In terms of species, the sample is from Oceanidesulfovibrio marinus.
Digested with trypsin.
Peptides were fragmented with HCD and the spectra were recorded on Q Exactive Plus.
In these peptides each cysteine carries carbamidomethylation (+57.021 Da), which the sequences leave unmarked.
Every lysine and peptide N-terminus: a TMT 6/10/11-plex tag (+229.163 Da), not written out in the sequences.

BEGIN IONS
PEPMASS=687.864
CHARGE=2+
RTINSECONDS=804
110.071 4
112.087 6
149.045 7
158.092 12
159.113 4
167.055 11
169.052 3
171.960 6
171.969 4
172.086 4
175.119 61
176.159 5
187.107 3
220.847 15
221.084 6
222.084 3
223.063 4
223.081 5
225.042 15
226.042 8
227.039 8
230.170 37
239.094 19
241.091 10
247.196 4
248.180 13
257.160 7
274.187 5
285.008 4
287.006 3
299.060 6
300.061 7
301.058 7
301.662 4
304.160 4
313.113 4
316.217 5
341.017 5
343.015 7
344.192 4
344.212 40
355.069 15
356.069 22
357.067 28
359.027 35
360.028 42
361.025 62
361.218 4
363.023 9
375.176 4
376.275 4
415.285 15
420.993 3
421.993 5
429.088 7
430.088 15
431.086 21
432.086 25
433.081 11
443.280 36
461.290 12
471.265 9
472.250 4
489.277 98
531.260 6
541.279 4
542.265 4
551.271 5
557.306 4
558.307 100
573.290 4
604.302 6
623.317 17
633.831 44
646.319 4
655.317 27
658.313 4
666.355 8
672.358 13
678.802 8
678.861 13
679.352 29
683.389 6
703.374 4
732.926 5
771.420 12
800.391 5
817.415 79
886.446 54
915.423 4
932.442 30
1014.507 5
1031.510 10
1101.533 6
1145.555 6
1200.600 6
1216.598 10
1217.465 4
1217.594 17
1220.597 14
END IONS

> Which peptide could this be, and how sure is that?
NVN[+0.9840]NVDQSVR, probability 99%

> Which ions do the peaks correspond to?
mz,ion
112.09,immonium R-NH3
158.09,y1-NH3
159.11,int SV-CO
175.12,y1
187.11,int SV
230.17,intact tag
257.16,y2-NH3
274.19,y2
316.22,a1
344.19,y3-NH3
344.21,b1
361.22,y3
415.29,a2
443.28,b2
471.27,y4-H2O
472.25,y4-NH3
489.28,y4
541.28,b3-NH3
558.31,b3
604.30,y5
678.86,p-H2O(2+)
679.35,p-NH3(2+)
703.37,y6
771.42,b5
800.39,y7-NH3
817.42,y7
886.45,b6
915.42,y8-NH3
932.44,y8
1014.51,b7
1031.51,y9
1101.53,b8
1200.60,b9

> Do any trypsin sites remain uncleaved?
It has none.

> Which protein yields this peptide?
HAMP domain-containing protein (E8L03_00715, A0ABX6NBB4), residues 576 to 585; it is shared, with other genes numbering 1.

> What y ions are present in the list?
y1, y2, y3, y4, y5, y6, y7, y8 and y9.